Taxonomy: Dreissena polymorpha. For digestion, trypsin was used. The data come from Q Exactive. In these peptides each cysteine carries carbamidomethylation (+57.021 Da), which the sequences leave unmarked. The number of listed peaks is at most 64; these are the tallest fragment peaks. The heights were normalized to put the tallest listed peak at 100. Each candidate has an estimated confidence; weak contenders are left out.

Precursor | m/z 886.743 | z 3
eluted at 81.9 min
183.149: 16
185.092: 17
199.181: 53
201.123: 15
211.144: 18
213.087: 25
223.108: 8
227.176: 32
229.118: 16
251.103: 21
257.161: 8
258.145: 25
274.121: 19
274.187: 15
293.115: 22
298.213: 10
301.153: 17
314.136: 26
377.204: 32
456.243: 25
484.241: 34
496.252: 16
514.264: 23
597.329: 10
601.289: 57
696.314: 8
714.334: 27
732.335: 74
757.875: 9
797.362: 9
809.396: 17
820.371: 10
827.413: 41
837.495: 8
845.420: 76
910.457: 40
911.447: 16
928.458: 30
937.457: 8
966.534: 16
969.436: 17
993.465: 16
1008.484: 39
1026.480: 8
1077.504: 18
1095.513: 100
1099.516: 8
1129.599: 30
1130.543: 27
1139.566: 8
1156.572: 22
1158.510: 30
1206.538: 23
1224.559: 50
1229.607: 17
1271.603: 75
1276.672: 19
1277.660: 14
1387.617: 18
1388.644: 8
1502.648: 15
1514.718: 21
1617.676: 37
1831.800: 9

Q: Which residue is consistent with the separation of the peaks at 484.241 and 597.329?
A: The step is 113.088; leucine or isoleucine (L/I) has residue mass 113.084 and matches it.

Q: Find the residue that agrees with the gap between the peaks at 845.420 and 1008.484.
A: The separation is 163.064, consistent with tyrosine (Y) at residue mass 163.063.

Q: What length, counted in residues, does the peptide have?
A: Number of residues: 23.

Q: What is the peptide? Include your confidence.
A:
1. IPDTGLTETLDDYESYLMSHTEK, probability 0.98

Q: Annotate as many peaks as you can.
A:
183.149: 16 a2+
185.092: 17 internal PD-CO
199.181: 53 ?
201.123: 15 internal LD-CO
211.144: 18 b2+
213.087: 25 internal PD
223.108: 8 internal SY-CO
227.176: 32 ?
229.118: 16 internal LD
251.103: 21 internal SY
257.161: 8 ?
258.145: 25 y2-H2O+
274.121: 19 ?
274.187: 15 ?
293.115: 22 internal YE
298.213: 10 ?
301.153: 17 y5++
314.136: 26 internal PDT
377.204: 32 y3+
456.243: 25 a5+
484.241: 34 b5+
496.252: 16 y4-H2O+
514.264: 23 y4+
597.329: 10 b6+
601.289: 57 y5+
696.314: 8 ?
714.334: 27 ?
732.335: 74 y6+
757.875: 9 ?
797.362: 9 ?
809.396: 17 b8-H2O+
820.371: 10 ?
827.413: 41 b8+
837.495: 8 ?
845.420: 76 y7+
910.457: 40 b9-H2O+
911.447: 16 ?
928.458: 30 b9+
937.457: 8 ?
966.534: 16 ?
969.436: 17 ?
993.465: 16 ?
1008.484: 39 y8+
1026.480: 8 ?
1077.504: 18 y9-H2O+
1095.513: 100 y9+
1099.516: 8 ?
1129.599: 30 ?
1130.543: 27 ?
1139.566: 8 ?
1156.572: 22 b11+
1158.510: 30 y20-NH3++
1206.538: 23 y10-H2O+
1224.559: 50 y10+
1229.607: 17 ?
1271.603: 75 b12+
1276.672: 19 ?
1277.660: 14 ?
1387.617: 18 y11+
1388.644: 8 ?
1502.648: 15 y12+
1514.718: 21 ?
1617.676: 37 y13+
1831.800: 9 y15+

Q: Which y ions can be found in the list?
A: y3, y4, y5, y6, y7, y8, y9, y10, y11, y12, y13 and y15.